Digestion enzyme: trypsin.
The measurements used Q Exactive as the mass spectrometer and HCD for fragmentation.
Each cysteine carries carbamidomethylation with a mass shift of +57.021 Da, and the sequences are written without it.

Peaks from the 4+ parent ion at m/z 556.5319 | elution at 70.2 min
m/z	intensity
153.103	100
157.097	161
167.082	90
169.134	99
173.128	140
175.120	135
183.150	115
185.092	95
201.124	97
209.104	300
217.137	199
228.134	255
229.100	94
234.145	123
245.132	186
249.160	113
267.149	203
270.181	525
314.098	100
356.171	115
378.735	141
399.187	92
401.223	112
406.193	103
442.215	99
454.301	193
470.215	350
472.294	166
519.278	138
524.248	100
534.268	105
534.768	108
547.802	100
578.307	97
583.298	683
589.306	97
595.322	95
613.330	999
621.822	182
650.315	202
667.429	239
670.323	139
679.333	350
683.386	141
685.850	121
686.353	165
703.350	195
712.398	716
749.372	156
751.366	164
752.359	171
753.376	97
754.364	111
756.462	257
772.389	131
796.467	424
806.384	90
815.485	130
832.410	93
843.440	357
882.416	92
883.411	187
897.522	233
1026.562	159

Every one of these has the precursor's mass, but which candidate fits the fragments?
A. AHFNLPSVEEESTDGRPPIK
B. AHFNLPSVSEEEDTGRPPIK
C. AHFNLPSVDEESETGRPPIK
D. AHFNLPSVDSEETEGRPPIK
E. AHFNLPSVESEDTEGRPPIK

Answer: D (AHFNLPSVDSEETEGRPPIK).

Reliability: 99%
Peak identities: 209.104 -> b2 | 356.171 -> b3 | 399.187 -> internal PSVD | 454.301 -> y4 | 470.215 -> b4 | 534.768 -> b10(2+) | 578.307 -> y10(2+) | 583.298 -> b5 | 621.822 -> y11(2+) | 667.429 -> y6 | 670.323 -> y12-H2O(2+) | 679.333 -> y12(2+) | 749.372 -> b7-H2O | 772.389 -> y14(2+) | 796.467 -> y7 | 897.522 -> y8 | 1026.562 -> y9